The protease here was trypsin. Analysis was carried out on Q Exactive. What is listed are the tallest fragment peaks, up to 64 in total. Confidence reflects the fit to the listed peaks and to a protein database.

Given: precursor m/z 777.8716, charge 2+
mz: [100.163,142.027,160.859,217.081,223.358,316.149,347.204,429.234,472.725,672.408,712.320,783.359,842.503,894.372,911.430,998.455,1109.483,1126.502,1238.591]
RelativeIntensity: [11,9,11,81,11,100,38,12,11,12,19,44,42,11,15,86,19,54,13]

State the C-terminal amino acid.
The residue is arginine (R).

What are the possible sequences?
1. TDVLQSQASYDTAR | 0.99

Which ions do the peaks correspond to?
217.081 -> b2, 316.149 -> b3, 347.204 -> y3, 429.234 -> b4, 712.320 -> y6, 783.359 -> y7, 911.430 -> y8, 998.455 -> y9, 1109.483 -> y10-NH3, 1126.502 -> y10

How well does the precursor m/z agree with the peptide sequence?
Against the calculated m/z of 777.8734, the error is -2.3 ppm.

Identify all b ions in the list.
b2, b3 and b4.

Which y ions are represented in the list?
y3, y6, y7, y8, y9 and y10.